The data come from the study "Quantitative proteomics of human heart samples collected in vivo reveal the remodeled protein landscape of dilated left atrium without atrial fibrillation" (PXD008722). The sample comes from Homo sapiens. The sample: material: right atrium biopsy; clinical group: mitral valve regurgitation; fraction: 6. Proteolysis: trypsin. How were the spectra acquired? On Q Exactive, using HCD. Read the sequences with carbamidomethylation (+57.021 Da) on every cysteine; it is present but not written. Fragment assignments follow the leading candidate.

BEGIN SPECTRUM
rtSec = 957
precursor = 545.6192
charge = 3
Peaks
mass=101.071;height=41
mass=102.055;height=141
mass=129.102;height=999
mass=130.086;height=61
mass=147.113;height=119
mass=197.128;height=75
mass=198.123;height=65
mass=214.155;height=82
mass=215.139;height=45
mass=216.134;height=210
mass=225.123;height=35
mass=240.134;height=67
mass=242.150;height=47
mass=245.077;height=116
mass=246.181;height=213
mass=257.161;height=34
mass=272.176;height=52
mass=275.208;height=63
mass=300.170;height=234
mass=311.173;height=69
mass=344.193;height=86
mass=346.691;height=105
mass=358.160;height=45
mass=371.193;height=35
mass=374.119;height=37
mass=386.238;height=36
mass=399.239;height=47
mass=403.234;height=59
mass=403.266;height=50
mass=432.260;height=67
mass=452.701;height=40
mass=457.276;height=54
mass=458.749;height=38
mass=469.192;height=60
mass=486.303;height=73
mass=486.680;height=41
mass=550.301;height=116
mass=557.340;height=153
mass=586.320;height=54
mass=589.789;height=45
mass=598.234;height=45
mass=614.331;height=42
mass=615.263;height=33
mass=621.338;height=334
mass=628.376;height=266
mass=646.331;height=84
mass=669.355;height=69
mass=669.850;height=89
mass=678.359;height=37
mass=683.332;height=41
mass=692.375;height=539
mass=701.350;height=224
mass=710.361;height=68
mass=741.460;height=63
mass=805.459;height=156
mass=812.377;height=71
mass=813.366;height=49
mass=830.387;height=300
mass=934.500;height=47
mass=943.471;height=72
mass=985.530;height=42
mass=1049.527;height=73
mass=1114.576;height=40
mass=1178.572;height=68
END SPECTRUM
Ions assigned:
147.113,y1
275.208,y2
403.266,y3
550.301,y4
621.338,y5
311.173,y5++
692.375,y6
346.691,y6++
805.459,y7
403.234,y7++
934.500,y8
1049.527,y9
1178.572,y10
589.789,y10++
646.331,y11++
710.361,y12++
216.134,b2
344.193,b3
457.276,b4
586.320,b5
701.350,b6
830.387,b7
943.471,b8
129.102,y1-H2O
130.086,y1-NH3
386.238,y3-NH3
486.303,y4-CH4SO
557.340,y5-CH4SO
628.376,y6-CH4SO
741.460,y7-CH4SO
458.749,y8-H2O++
985.530,y9-CH4SO
1114.576,y10-CH4SO
614.331,y11-CH4SO++
678.359,y12-CH4SO++
198.123,b2-H2O
683.332,b6-H2O
812.377,b7-H2O
813.366,b7-NH3
214.155,QL-CO internal
242.150,QL internal
245.077,ED internal
257.161,KQ internal
358.160,LED internal
371.193,QLE internal
374.119,EDE internal
101.071,imm Q
102.055,imm E
Putative peptide: SKQLEDELAAM(ox)QKK
Match confidence: confident, 99%
Elemental formula: C68H119N19O25S; Calculated mass: 1633.8345 Da; Mass error: +0.8 ppm; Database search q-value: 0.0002; Protein match: Tropomyosin alpha-3 chain (TPM3, P06753); Location: 37-50; Organism: Homo sapiens; Measured neutral mass: 1633.836 Da; Stretches of unproven order: S1-K2